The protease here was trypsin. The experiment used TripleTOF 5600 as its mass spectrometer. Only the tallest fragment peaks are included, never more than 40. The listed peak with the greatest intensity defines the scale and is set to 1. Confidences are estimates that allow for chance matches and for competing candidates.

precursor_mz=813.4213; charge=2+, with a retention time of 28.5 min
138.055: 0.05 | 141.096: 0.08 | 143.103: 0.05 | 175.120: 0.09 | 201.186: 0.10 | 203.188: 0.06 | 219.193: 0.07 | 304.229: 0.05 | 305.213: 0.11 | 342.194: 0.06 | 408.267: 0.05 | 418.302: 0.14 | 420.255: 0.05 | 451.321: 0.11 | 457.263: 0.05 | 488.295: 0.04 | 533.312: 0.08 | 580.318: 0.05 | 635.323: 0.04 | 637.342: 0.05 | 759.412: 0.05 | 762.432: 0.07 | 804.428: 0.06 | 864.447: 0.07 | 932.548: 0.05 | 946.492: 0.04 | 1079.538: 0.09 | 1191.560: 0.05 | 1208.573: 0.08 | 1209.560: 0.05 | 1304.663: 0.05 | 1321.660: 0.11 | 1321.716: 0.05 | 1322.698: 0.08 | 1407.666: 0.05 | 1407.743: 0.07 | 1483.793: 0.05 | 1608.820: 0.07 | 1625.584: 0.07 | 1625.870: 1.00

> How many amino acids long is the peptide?
Residues: 11.

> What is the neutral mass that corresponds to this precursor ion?
From (m/z − 1.00728) × 2 we get 1624.828 Da.

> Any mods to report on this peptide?
Modified: yes (an iTRAQ 8-plex tag on the N-terminus).

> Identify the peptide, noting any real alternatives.
(+304.21)-LENTLNYGLER, probability 99%

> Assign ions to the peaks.
175.120 → y1
305.213 → tag ion
418.302 → b1
637.342 → y5
762.432 → b4
804.428 → precursor-H2O++
864.447 → y7
1079.538 → y9
1191.560 → y10-NH3
1208.573 → y10

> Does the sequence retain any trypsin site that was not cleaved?
Missed sites: 0.

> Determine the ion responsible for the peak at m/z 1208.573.
At m/z 1208.573: y10, corresponding to the last 10 residues (ENTLNYGLER), charge 1+.

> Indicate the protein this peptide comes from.
Coatomer subunit beta' (Ahy_B09g094791, A0A444XC74), residues 300 to 310; it is shared, with other genes numbering 4.